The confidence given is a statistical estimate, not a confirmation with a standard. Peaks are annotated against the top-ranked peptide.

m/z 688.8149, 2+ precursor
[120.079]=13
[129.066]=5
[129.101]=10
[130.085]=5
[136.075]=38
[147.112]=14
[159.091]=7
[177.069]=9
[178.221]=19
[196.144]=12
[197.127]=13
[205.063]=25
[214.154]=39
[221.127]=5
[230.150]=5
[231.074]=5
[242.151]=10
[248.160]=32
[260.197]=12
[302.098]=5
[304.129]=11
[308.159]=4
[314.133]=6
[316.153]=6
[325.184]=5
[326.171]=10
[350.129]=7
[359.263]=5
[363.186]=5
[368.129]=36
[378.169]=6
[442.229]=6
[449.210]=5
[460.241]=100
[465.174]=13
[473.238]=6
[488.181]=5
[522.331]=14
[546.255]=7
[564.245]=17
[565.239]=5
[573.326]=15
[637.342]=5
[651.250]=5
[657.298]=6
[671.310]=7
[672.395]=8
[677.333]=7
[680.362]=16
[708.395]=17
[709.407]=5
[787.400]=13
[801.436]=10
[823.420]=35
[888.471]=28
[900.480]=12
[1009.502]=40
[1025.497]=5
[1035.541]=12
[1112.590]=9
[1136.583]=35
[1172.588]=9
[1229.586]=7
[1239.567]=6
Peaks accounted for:
y_1-NH3 130.085
Y immonium 136.075
y_1 147.112
W immonium 159.091
a_2 177.069
b_2 205.063
y_2 260.197
internal DAD 302.098
b_3-CH4SO 304.129
y_3 359.263
b_3 368.129
internal DYV 378.169
internal WDAD 488.181
y_4 522.331
y_6 708.395
y_7 823.420
y_8 1009.502
y_10 1229.586
Peptide: M[Oxidation]GYWDADYVIK
Confidence in the match: 99%
Mass error: +2.5 ppm | Intensity explained: 33% | Bonds covered: 9 of 10 | Neutral mass: 1375.615 Da | Residues the ladder does not order: A6-D7

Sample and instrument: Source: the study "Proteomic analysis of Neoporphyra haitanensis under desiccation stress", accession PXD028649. The sample was obtained from Pyropia haitanensis. Digestion: trypsin. Recorded with HCD fragmentation (instrument: Orbitrap Fusion Lumos).